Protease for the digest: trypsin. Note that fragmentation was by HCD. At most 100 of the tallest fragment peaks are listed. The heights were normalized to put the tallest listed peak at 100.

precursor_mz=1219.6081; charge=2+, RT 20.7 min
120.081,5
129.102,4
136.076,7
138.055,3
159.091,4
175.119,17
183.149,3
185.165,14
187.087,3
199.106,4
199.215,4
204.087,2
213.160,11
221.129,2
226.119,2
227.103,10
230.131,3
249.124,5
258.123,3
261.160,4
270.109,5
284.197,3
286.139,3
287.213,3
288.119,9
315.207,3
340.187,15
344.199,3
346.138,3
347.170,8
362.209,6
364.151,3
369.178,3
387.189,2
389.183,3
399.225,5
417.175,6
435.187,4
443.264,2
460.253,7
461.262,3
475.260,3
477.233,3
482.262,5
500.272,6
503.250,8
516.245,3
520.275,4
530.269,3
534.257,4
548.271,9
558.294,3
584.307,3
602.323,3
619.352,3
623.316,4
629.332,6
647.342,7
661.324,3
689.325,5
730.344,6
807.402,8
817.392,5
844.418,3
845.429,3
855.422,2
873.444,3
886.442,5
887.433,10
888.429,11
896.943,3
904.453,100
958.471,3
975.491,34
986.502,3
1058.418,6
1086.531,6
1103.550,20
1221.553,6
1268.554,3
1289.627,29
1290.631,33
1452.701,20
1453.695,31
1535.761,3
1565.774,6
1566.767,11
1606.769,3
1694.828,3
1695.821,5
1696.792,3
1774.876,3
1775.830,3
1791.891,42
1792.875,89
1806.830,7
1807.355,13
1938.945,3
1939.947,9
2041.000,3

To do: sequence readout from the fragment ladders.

The precursor ion at m/z 1219.6081 carries charge 2+, so its neutral mass is 2437.202 Da.

y ions: C-terminus first, starting mass water plus a proton (19.018):
y1 175.119: +156.101 = R
y3 347.170: +172.051 = a mass that would fit D + G
y4 460.253: +113.083 = L/I
y5 623.316: +163.063 = Y
y7 807.402: +184.086 = a mass that would fit P + S
y8 904.453: +97.051 = P
y9 975.491: +71.038 = A
y10 1103.550: +128.059 = Q
y11 1289.627: +186.077 = W
y12 1452.701: +163.074 = Y
y13 1565.774: +113.073 = L/I
y14 1694.828: +129.054 = E
y15 1791.891: +97.063 = P
y16 1938.945: +147.054 = F
Interval from the last y ion to the full peptide (MH+): 499.26 = a gap that this step does not resolve

b series | from N-terminus | start H+ (1.007):
b2 213.160: +212.153 = a mass that would fit L/I + V
b3 284.197: +71.037 = A
b4 399.225: +115.028 = D
b5 500.272: +101.047 = T
b6 647.342: +147.070 = F
b8 873.444: +226.102 = a mass that would fit E + P

From these steps alone: [212.153 Da]ADTFPELYWQAP[184.086 Da]YL[172.051 Da]R. L = Leu or Ile.

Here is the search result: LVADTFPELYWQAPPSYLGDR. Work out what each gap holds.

Gap 212.153 -> LV (212.152)
Gap 184.086 -> PS (184.085)
Gap 172.051 -> GD (172.048)
The peptide's calculated mass is 2437.195 Da.

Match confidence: 0.99
Explained peaks:
ion	m/z
immonium F	120.08
immonium Y	136.08
immonium W	159.09
y1	175.12
a2	185.17
internal PE-CO	199.11
b2	213.16
internal TF-CO	221.13
internal PE	227.10
internal TF	249.12
internal ADT-H2O	270.11
b3	284.20
internal VAD	286.14
internal ADT	288.12
internal PEL	340.19
internal DTF-H2O	346.14
y3	347.17
internal DTF	364.15
internal VADT	387.19
b4	399.23
internal ADTF	435.19
y4	460.25
b5-H2O	482.26
b5	500.27
internal PELY	503.25
internal PPSYL	558.29
y5	623.32
b6-H2O	629.33
b6	647.34
y7	807.40
internal PELYWQ	817.39
b8-H2O	855.42
b8	873.44
y8-H2O	886.44
y8-NH3	887.43
y8	904.45
y9-NH3	958.47
y9	975.49
y10-NH3	1086.53
y10	1103.55
y11	1289.63
y11 iso1	1290.63
y12	1452.70
y12 iso1	1453.70
y13	1565.77
y13 iso1	1566.77
y14	1694.83
y14 iso1	1695.82
y15	1791.89
y16	1938.95